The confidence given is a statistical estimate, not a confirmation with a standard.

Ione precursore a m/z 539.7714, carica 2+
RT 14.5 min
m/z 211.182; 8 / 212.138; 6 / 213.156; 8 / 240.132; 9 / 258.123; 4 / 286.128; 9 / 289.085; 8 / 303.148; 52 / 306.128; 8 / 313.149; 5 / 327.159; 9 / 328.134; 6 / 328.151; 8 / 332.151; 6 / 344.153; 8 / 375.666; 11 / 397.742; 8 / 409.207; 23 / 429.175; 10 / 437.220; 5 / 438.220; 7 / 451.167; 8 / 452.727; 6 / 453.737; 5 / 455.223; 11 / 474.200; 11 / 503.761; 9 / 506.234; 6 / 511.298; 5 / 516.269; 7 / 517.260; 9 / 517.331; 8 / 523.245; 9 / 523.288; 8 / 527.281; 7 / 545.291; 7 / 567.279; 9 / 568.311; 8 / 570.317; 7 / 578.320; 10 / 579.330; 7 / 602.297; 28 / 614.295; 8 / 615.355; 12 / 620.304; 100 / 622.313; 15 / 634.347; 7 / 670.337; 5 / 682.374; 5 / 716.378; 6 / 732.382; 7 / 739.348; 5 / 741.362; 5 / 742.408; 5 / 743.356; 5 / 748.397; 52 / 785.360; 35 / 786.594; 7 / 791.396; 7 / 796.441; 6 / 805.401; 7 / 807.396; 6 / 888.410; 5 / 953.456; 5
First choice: [+57.0215]-C[+57.0215]IKPNDFK (leaning)
Explained peaks:
y5 620.304
a2 303.148
y6 748.397
b6 785.360
y5-H2O 602.297
y3 409.207
int(KPND) 455.223
int(PNDF) 474.200
b5-NH3^2 327.159
y4 523.245
b5 670.337

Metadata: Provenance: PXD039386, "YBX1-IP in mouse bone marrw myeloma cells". This sample is of Mus musculus origin. Sample details: material: bone marrow myeloma cells; treatment: immunoprecipitation with anti-YBX1 antibody; extract: YBX1 immunoprecipitate, in-gel trypsin digest. Digest: trypsin. Instrument: Q Exactive HF, CID.